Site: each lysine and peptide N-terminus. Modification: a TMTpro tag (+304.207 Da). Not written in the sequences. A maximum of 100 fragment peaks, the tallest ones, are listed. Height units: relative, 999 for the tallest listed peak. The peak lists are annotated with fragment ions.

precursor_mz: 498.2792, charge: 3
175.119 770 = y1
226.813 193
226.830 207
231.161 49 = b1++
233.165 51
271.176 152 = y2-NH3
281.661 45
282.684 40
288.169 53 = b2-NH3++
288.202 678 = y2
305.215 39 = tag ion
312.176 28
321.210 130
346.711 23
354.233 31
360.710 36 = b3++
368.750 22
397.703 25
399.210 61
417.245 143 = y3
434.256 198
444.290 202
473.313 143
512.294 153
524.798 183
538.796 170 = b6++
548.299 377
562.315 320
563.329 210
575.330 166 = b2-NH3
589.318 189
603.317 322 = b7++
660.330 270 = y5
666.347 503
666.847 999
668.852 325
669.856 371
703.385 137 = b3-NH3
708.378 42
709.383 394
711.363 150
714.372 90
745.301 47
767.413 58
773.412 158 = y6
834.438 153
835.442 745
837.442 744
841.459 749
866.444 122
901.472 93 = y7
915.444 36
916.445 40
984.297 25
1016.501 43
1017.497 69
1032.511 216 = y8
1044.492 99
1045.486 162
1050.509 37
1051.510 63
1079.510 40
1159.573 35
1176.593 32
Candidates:
- RMQLNEELR, very strong, 99%
Elemental formula: C56[13C]7H110N18[15N]2O19S
Precursor neutral mass: 1491.816 Da
Order taken from the database: N5-E6
Likely also present: DAGYTAVISHR (3+), giving y2 312.18, y3 399.21, y4 512.29, b3 548.30, b4 711.36

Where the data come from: Protease used: trypsin. Spectra from Orbitrap Fusion Lumos.